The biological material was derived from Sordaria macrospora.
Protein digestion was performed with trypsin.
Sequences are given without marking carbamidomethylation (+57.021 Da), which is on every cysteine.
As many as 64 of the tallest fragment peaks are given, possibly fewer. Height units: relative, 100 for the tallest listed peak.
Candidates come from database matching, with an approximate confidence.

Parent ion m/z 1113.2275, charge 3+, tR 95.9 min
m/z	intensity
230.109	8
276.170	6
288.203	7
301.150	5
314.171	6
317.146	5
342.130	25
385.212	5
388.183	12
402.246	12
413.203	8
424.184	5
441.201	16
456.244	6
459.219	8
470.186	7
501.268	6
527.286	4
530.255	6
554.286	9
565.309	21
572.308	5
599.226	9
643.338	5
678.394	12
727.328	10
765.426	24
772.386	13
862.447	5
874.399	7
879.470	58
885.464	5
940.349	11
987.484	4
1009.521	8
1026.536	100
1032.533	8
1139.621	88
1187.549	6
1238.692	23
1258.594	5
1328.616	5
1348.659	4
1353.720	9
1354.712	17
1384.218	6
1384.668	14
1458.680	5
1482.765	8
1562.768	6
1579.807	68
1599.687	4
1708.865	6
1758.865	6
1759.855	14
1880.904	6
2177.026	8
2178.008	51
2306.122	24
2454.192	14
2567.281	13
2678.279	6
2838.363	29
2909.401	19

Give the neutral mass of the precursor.
The value is 3336.661 Da, the product of (m/z − 1.00728) and 3.

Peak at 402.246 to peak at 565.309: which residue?
A residue mass of 163.063, that of tyrosine (Y), matches the observed gap of 163.063.

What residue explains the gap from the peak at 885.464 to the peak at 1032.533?
That is a gap of 147.069, so it matches phenylalanine (F) (residue mass 147.068).

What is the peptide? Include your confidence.
ISTQAAAELFKPAEGDEPEDVLFNSLYNLR (prob. 0.99)

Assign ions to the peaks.
288.203 → y_2
402.246 → y_3
565.309 → y_4
678.394 → y_5
765.426 → y_6
879.470 → y_7
1026.536 → y_8
1139.621 → y_9
1238.692 → y_10
1353.720 → y_11
1482.765 → y_12
1579.807 → y_13
1708.865 → y_14
1880.904 → y_16
2306.122 → y_20
501.268 → b_5
572.308 → b_6
643.338 → b_7
772.386 → b_8
885.464 → b_9
1032.533 → b_10
1758.865 → b_17
862.447 → y_7-NH3
1009.521 → y_8-NH3
1562.768 → y_13-NH3
2678.279 → y_23-NH3
413.203 → b_4-NH3
554.286 → b_6-H2O
276.170 → internal FK
301.150 → internal TQA
314.171 → internal AEL
317.146 → internal STQ
342.130 → internal DEP
385.212 → internal AAEL
388.183 → internal STQA
441.201 → internal PEDV
470.186 → internal PAEGD

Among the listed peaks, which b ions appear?
b5, b6, b7, b8, b9, b10 and b17.

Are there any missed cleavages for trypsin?
Zero missed sites.

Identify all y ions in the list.
y2, y3, y4, y5, y6, y7, y8, y9, y10, y11, y12, y13, y14, y16 and y20.